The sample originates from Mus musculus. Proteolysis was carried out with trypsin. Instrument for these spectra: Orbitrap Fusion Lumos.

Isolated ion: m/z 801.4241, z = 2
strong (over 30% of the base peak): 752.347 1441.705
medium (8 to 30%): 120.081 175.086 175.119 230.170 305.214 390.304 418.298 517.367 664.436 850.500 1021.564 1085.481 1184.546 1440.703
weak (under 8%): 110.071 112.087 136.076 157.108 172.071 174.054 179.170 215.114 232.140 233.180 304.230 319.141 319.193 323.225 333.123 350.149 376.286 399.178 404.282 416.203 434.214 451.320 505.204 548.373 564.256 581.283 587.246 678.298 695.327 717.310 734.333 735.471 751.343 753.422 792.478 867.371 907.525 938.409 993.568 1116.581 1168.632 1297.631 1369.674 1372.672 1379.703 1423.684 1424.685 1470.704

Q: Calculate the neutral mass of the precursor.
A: 1600.834 Da, i.e. (m/z − 1.00728) × 2.

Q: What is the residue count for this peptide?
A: The peptide has 11 residues.

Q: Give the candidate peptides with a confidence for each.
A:
1. (tmtpro)-IVFADGNFW(ox)GR	fairly high, 90%

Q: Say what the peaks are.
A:
mz,ion
112.087,imm. R-17
120.081,imm. F
157.108,y1-18
172.071,internal-GN
175.119,y1
215.114,y2-17
232.140,y2
305.214,cleaved tag
319.141,internal-GNF
350.149,internal-FW(ox)
390.304,a1
416.203,y3-18
418.298,b1
434.214,y3
517.367,b2
564.256,y4-17
581.283,y4
664.436,b3
678.298,y5-17
695.327,y5
735.471,b4
752.347,y6
850.500,b5
867.371,y7
907.525,b6
938.409,y8
993.568,a7
1021.564,b7
1085.481,y9
1168.632,b8
1184.546,y10